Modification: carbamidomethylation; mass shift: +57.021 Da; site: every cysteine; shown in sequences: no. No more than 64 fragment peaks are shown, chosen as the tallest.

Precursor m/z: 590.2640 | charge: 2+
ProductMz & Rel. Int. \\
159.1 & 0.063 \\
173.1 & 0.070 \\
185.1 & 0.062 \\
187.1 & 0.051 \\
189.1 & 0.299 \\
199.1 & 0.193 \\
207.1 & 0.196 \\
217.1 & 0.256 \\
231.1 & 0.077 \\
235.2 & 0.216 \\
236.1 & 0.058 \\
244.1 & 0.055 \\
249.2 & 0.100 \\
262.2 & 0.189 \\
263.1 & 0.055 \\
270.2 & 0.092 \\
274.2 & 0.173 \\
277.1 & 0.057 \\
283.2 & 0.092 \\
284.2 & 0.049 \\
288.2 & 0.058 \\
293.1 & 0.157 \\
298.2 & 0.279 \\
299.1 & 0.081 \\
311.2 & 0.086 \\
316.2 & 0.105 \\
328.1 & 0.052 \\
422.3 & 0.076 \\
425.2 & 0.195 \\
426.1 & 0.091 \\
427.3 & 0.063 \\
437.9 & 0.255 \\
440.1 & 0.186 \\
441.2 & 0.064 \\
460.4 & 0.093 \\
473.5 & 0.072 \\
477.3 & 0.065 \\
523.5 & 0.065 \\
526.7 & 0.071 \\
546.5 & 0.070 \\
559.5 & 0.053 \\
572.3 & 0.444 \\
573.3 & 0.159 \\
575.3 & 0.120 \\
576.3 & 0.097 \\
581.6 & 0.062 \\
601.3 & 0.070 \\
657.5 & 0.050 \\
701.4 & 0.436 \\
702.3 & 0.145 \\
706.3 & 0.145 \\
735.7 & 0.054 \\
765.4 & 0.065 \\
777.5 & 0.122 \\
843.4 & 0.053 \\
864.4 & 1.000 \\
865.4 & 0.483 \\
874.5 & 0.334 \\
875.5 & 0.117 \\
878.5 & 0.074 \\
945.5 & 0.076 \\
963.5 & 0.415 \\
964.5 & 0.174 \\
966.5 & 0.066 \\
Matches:
1. DTVYEFYDK | 99%
Mods: none
Molecular formula: C55H74N10O19
Precursor error: +0.2 ppm
Matched intensity: 53%
Backbone bonds with an ion: 6 of 8
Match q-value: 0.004
Neutral mass: 1178.513 Da
Peak labels: a2 (189.1) | b2-H2O (199.1) | b2 (217.1) | y2-H2O (244.1) | y2 (262.2) | a3 (288.2) | b3-H2O (298.2) | b3 (316.2) | y3 (425.2) | y4 (572.3) | y4 13C (573.3) | y5 (701.4) | y5 13C (702.3) | y6 (864.4) | y6 13C (865.4) | y7-H2O (945.5) | y7 (963.5) | y7 13C (964.5)

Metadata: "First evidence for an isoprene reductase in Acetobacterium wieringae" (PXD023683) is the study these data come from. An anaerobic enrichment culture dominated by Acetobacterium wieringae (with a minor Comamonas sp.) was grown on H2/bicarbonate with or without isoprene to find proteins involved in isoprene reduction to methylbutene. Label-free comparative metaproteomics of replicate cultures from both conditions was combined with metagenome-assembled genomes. Conditions of this sample: organism: enrichment culture (Acetobacterium wieringae and Comamonas sp.); material: cells; medium: H2/bicarbonate minimal medium; treatment: isoprene; time: 10 days. Digestion protease: trypsin. Acquired on Orbitrap Fusion Lumos with HCD. Expect fragment mass errors of up to 0.5 m/z.